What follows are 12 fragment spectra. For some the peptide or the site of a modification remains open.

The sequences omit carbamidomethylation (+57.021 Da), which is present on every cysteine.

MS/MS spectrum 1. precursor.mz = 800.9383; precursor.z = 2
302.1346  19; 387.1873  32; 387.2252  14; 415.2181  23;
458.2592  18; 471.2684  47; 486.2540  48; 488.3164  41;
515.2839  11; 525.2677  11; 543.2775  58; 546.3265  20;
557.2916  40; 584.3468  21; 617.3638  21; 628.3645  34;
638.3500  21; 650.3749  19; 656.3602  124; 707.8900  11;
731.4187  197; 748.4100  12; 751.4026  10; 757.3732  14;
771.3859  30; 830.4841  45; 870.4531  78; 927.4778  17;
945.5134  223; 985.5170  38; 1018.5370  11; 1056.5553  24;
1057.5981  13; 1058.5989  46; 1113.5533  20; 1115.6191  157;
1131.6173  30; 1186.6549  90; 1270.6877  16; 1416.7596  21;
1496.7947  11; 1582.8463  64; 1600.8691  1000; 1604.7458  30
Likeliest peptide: VSDLAGLDVGWK(hib)VR
How sure: fairly confident, 85%
Runners-up: something unlisted (doubtful, 15%)
Modified residues: hydroxyisobutyrylation on K12
Precursor mass error: -0.0 ppm
Bonds covered: 11 of 13
Organism: Mus musculus
Labelled peaks: 488.3164 y3, 731.4187 y5, 830.4841 y6, 945.5134 y7, 1058.5989 y8, 1115.6191 y9, 1186.6549 y10, 650.3749 y11++, 707.8900 y12++, 751.4026 y13++, 302.1346 b3, 415.2181 b4, 486.2540 b5, 543.2775 b6, 656.3602 b7, 771.3859 b8, 870.4531 b9, 927.4778 b10, 1113.5533 b11, 525.2677 b6-H2O, 638.3500 b7-H2O, 387.2252 a4, 458.2592 a5, 515.2839 a6, 628.3645 a7, 1600.8691 parent, 387.1873 int SDLA

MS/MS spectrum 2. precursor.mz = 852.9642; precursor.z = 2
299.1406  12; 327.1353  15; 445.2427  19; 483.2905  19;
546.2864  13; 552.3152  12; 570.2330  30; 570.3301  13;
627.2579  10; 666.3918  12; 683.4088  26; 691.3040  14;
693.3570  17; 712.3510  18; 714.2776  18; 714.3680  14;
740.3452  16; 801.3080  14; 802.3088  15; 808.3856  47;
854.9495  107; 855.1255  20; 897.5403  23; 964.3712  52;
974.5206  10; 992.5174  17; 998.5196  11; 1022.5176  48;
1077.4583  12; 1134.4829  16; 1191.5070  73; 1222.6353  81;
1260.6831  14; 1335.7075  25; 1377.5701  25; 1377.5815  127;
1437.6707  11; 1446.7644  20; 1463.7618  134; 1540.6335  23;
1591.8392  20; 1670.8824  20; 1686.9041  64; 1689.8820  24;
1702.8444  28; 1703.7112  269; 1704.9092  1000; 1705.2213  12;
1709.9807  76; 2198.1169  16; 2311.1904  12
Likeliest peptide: LQQLSLK(hib)DFTGPSGK
How sure: fairly confident, 90%
Runners-up: -
Modified residues: hydroxyisobutyrylation on K7
Precursor mass error: +2.6 ppm
Bonds covered: 10 of 14
Organism: Mus musculus
Labelled peaks: 445.2427 y5, 546.2864 y6, 693.3570 y7, 808.3856 y8, 1022.5176 y9, 1222.6353 y11, 1335.7075 y12, 1463.7618 y13, 1591.8392 y14, 483.2905 b4, 570.3301 b5, 683.4088 b6, 897.5403 b7, 1260.6831 b10, 1446.7644 y13-NH3, 552.3152 b5-H2O, 666.3918 b6-NH3, 1704.9092 parent

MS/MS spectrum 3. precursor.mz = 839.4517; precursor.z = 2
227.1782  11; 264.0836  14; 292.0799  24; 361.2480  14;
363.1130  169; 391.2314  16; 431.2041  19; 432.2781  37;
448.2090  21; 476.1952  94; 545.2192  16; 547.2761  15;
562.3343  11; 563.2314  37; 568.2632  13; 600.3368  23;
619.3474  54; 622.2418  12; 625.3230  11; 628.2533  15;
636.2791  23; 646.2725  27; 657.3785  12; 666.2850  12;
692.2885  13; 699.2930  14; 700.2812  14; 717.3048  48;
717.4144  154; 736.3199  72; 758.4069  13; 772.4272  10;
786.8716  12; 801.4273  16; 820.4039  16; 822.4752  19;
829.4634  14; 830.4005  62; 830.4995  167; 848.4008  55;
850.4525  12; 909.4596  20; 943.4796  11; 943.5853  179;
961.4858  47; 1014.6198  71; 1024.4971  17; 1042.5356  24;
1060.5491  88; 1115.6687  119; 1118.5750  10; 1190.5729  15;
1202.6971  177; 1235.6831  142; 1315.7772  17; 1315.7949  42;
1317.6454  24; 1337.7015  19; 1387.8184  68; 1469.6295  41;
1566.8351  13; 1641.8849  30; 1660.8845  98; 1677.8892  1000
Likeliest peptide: CMALSTAILVGEAK(hib)K
How sure: fairly confident, 90%
Runners-up: -
Modified residues: hydroxyisobutyrylation on K14
Precursor mass error: +2.8 ppm
Bonds covered: 11 of 14
Organism: Mus musculus
Labelled peaks: 361.2480 y2, 432.2781 y3, 717.4144 y6, 830.4995 y7, 943.5853 y8, 1014.6198 y9, 1115.6687 y10, 1202.6971 y11, 1315.7772 y12, 292.0799 b2, 363.1130 b3, 476.1952 b4, 563.2314 b5, 848.4008 b8, 961.4858 b9, 1060.5491 b10, 1317.6454 b13, 600.3368 y5-H2O, 545.2192 b5-H2O, 646.2725 b6-H2O, 717.3048 b7-H2O, 830.4005 b8-H2O, 943.4796 b9-H2O, 1042.5356 b10-H2O, 264.0836 a2, 820.4039 a8, 1677.8892 parent

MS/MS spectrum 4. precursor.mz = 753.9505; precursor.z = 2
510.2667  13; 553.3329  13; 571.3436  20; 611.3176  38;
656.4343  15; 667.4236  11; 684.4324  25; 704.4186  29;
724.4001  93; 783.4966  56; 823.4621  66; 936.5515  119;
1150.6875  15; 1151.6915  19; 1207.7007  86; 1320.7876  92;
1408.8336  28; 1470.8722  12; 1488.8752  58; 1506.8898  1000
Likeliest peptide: VSLGK(hib)LVLTHPEK
How sure: fairly confident, 90%
Runners-up: -
Modified residues: hydroxyisobutyrylation on K5
Precursor mass error: +3.1 ppm
Bonds covered: 9 of 12
Organism: Mus musculus
Labelled peaks: 510.2667 y4, 611.3176 y5, 724.4001 y6, 823.4621 y7, 936.5515 y8, 1150.6875 y9, 1207.7007 y10, 1320.7876 y11, 704.4186 y12++, 571.3436 b5, 684.4324 b6, 783.4966 b7, 553.3329 b5-H2O, 656.4343 a6, 1506.8898 parent, 1151.6915 y9 isotope

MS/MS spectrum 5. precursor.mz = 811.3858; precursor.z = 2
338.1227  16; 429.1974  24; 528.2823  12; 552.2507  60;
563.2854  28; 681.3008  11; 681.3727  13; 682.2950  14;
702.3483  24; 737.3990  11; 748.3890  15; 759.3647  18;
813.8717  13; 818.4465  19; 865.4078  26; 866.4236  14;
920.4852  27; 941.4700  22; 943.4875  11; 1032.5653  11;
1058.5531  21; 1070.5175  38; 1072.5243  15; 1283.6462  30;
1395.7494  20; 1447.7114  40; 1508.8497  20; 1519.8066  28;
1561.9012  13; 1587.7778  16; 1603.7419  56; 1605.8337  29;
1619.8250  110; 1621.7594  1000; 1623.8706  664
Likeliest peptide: MYKEEWLNAFYK
How sure: tentative, 40%
Runners-up: something unlisted (tentative, 60%)
Labelled peaks: 528.2823 y4, 941.4700 y7, 1070.5175 y8, 552.2507 b4, 681.3008 b5

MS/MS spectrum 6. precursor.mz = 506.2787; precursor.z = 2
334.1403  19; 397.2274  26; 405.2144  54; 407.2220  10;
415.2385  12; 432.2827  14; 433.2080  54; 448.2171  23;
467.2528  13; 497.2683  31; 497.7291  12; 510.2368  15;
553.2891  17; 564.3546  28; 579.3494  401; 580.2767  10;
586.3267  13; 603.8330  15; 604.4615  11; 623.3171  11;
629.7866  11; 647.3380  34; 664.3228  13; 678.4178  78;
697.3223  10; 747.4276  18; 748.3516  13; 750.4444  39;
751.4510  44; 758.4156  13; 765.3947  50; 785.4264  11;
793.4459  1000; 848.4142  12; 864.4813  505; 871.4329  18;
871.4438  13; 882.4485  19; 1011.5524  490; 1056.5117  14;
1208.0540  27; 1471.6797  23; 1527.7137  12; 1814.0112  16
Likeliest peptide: FADVFAK(hib)K
How sure: leaning, 65%
Runners-up: FADVFAKK(hib) (doubtful, 25%)
Organism: Mus musculus
Labelled peaks for the first candidate: 432.2827 y3, 579.3494 y4, 678.4178 y5, 793.4459 y6, 397.2274 y6++, 864.4813 y7, 334.1403 b3, 433.2080 b4, 580.2767 b5, 848.4142 b7-NH3, 405.2144 a4, 1011.5524 parent

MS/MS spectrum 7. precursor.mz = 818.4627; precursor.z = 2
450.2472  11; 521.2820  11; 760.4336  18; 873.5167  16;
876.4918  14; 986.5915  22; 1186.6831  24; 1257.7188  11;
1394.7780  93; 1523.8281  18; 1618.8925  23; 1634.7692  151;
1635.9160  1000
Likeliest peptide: LQHAAELIK(hib)NVASR
How sure: leaning, 80%
Runners-up: something unlisted (doubtful, 20%)
Labelled peaks: 760.4336 y6, 873.5167 y7, 1186.6831 y10, 1257.7188 y11, 1394.7780 y12, 450.2472 b4, 521.2820 b5, 876.4918 b8, 1635.9160 parent

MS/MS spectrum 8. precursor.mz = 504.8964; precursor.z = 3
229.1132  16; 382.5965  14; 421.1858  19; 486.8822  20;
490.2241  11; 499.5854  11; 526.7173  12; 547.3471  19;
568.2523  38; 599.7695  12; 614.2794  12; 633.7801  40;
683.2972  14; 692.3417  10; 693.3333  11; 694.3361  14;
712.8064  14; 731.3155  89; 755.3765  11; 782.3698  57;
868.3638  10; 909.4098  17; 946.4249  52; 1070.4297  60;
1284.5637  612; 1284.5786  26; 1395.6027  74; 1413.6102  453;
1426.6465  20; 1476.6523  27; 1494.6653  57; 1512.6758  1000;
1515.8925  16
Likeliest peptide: VEK(hib)SDHYFMDR
How sure: leaning, 80%
Runners-up: something unlisted (doubtful, 20%)
Labelled peaks: 421.1858 y3, 568.2523 y4, 731.3155 y5, 868.3638 y6, 1070.4297 y8, 1284.5637 y9, 1413.6102 y10, 782.3698 b6, 526.7173 y8-H2O++, 633.7801 y9-H2O++, 1395.6027 y10-H2O, 1512.6758 parent

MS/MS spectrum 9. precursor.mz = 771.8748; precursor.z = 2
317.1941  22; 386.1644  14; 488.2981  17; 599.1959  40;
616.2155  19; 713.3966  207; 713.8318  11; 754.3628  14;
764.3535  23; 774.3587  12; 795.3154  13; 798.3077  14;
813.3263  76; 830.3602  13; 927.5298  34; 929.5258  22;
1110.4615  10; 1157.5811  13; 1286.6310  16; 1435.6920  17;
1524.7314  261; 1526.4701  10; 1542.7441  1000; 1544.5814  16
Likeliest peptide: QQEDDK(hib)PEAVAAR
How sure: tentative, 40%
Runners-up: something unlisted (tentative, 60%)
Labelled peaks: 317.1941 y3, 713.3966 y7, 927.5298 y8, 1157.5811 y10, 1286.6310 y11, 386.1644 b3, 616.2155 b5, 830.3602 b6, 599.1959 b5-NH3, 813.3263 b6-NH3, 1110.4615 b9-NH3, 1542.7441 parent

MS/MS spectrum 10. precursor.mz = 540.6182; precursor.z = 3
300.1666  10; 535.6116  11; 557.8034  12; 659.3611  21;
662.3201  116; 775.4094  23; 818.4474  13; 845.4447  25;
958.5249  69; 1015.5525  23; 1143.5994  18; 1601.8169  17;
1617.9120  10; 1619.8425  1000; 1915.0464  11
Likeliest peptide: ASHLHLWIGQQSSR
How sure: fairly confident, 90%
Runners-up: -
Modified residues: none
Precursor mass error: -0.0 ppm
Bonds covered: 5 of 13
Organism: Mus musculus
Labelled peaks: 662.3201 y6, 775.4094 y7, 659.3611 b6, 845.4447 b7, 958.5249 b8, 1015.5525 b9, 1143.5994 b10, 1619.8425 parent

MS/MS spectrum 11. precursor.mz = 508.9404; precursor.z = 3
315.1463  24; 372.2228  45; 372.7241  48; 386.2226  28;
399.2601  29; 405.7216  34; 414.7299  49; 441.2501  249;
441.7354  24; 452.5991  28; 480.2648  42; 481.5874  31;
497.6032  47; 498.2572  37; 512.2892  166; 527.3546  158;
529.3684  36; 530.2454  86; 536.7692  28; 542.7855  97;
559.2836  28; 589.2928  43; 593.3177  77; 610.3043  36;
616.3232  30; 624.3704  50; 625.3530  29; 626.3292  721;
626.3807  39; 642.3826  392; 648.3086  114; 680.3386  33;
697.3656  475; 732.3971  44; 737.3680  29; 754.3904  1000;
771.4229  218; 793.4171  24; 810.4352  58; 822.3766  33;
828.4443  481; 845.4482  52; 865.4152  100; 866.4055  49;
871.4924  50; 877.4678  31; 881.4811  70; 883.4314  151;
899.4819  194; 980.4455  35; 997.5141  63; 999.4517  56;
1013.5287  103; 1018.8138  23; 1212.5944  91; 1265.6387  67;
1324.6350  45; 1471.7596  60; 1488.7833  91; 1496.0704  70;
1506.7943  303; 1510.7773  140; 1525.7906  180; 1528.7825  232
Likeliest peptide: KIAK(hib)DEGANAFFK
How sure: leaning, 80%
Runners-up: K(hib)IAKDEGANAFFK (doubtful, 10%)
Organism: Mus musculus
Labelled peaks for the first candidate: 441.2501 y3, 512.2892 y4, 626.3292 y5, 697.3656 y6, 754.3904 y7, 883.4314 y8, 1212.5944 y10, 527.3546 b4, 642.3826 b5, 771.4229 b6, 386.2226 b6++, 828.4443 b7, 414.7299 b7++, 899.4819 b8, 1013.5287 b9, 542.7855 b10++, 616.3232 b11++, 680.3386 y6-NH3, 737.3680 y7-NH3, 865.4152 y8-H2O, 866.4055 y8-NH3, 980.4455 y9-H2O, 624.3704 b5-H2O, 625.3530 b5-NH3, 810.4352 b7-H2O, 405.7216 b7-H2O++, 881.4811 b8-H2O, 441.7354 b8-NH3++, 498.2572 b9-H2O++, 871.4924 a8, 399.2601 int IAK(hib), 530.2454 int AK(hib)DE

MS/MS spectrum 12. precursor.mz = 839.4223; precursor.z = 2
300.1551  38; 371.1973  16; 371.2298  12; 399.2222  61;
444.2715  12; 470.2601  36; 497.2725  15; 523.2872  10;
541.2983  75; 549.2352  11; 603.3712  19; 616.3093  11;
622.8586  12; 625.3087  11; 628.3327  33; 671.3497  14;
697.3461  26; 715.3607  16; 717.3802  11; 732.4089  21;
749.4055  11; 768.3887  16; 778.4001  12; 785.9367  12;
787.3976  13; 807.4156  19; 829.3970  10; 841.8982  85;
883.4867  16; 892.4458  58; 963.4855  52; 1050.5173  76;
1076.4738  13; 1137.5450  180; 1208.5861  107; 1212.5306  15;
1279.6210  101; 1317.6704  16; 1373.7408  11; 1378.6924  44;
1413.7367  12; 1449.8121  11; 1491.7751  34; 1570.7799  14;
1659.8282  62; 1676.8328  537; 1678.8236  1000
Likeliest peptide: GELVAASSACEK(hib)LEK
How sure: fairly confident, 90%
Runners-up: -
Modified residues: hydroxyisobutyrylation on K12
Precursor mass error: +0.6 ppm
Bonds covered: 10 of 14
Organism: Mus musculus
Labelled peaks: 603.3712 y4, 732.4089 y5, 892.4458 y6, 963.4855 y7, 1050.5173 y8, 1137.5450 y9, 1208.5861 y10, 1279.6210 y11, 1378.6924 y12, 1491.7751 y13, 300.1551 b3, 399.2222 b4, 470.2601 b5, 541.2983 b6, 628.3327 b7, 715.3607 b8, 371.2298 y3-H2O, 523.2872 b6-H2O, 697.3461 b8-H2O, 768.3887 b9-H2O

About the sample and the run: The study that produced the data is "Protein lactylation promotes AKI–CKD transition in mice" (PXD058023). The sample under study is from Mus musculus. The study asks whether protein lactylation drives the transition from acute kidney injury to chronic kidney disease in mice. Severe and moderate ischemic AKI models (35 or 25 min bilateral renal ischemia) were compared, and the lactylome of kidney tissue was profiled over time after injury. Enzyme used for proteolysis: trypsin. Spectra from timsTOF Pro. Fragments with a clear isotope pattern were recalculated as singly charged ions.